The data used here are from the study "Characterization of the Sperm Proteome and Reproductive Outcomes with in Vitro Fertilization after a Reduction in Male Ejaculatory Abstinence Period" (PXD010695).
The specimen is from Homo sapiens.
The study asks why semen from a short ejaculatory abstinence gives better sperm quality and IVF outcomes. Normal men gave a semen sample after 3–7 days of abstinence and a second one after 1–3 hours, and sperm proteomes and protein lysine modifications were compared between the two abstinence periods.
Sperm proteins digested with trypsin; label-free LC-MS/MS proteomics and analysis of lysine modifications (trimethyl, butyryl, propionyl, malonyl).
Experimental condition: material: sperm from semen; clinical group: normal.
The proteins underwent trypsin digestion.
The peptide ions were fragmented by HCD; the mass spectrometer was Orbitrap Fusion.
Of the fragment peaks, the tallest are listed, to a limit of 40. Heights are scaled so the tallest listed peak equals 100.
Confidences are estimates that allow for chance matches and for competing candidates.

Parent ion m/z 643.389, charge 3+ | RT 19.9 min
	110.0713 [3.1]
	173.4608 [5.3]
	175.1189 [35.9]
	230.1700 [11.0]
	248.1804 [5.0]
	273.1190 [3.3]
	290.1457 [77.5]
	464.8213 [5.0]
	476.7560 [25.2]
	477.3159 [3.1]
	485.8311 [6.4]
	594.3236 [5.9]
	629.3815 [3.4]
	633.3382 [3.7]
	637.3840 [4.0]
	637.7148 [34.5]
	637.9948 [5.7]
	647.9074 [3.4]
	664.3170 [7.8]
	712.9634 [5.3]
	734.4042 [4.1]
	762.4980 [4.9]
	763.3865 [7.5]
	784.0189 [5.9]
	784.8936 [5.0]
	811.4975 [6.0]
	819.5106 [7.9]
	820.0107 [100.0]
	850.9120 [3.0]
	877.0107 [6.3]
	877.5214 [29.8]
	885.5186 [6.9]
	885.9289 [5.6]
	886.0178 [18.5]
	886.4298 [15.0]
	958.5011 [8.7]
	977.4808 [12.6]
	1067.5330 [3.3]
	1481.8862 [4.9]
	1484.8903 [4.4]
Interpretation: (+229.16)-K(+229.16)QVRPMLLVDDR, probability 0.90
PTMs: a TMT 6/10/11-plex tag on the N-terminus and a TMT 6/10/11-plex tag on K1
Calculated mass: 1927.1443 Da
Protein match: Haloacid dehalogenase-like hydrolase domain-containing protein 2 (HDHD2, Q9H0R4)
Location: 86-97
Order taken from the database: K1-R4, P5-L8
Peak annotations: 175.1189 -> y1 +R, 290.1457 -> y2 +D, 958.5011 -> y8, 485.8311 -> b4++, 712.9634 -> b8++, 762.4980 -> b9++ +V, 820.0107 -> b10++ +D, 877.5214 -> b11++ +D, 273.1190 -> y2-NH3, 477.3159 -> b4-NH3++, 647.9074 -> b7-NH3++, 811.4975 -> b10-NH3++, 637.3840 -> p-H2O+++, 637.7148 -> p-NH3+++, 230.1700 -> tag ion